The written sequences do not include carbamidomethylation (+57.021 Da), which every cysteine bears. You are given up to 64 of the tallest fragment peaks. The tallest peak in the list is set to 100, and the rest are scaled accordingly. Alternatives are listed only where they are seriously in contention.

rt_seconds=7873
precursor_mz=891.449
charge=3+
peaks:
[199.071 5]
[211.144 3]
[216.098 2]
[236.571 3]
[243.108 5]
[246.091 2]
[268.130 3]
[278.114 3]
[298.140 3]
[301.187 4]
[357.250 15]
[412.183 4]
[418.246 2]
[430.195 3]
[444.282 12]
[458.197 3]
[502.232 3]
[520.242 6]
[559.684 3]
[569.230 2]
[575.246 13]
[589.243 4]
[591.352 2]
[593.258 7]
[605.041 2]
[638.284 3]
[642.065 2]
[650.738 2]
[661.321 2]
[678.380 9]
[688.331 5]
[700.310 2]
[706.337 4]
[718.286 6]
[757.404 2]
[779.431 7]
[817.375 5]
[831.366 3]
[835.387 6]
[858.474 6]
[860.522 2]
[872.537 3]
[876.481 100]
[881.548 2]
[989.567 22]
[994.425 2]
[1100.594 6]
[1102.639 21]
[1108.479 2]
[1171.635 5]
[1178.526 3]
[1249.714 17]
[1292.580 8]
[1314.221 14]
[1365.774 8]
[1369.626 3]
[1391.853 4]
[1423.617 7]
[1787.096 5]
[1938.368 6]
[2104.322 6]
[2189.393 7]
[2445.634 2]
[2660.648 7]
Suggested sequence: ESVNYLESQQNMFLIPTSFSPLK [very strong]
PTMs: none | Molecular formula: C121H186N28O38S | Matched intensity: 70% | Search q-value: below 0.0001 | Measured neutral mass: 2671.325 Da | Residues the ladder does not order: E1-N4, S8-Q10, P21-K23
Peak annotations: 199.071 = b2-H2O, 211.144 = internal-IP, 216.098 = internal-SQ, 243.108 = internal-QN, 246.091 = internal-NM, 278.114 = internal-NY, 298.140 = b3-H2O, 357.250 = y3, 412.183 = b4-H2O, 430.195 = b4, 444.282 = y4, 458.197 = internal-SQQN, 520.242 = internal-NYLE, 575.246 = b5-H2O, 591.352 = y5, 593.258 = b5, 678.380 = y6, 688.331 = b6-H2O, 706.337 = b6, 779.431 = y7, 817.375 = b7-H2O, 835.387 = b7, 858.474 = y8-H2O, 876.481 = y8, 989.567 = y9, 1102.639 = y10, 1178.526 = b10, 1249.714 = y11, 1292.580 = b11, 1423.617 = b12

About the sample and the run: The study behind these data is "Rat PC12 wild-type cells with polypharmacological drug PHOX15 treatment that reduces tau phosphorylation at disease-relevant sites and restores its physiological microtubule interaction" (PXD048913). Sample species: Rattus norvegicus. Proteolysis was carried out with trypsin. Mass spectrometer: Q Exactive.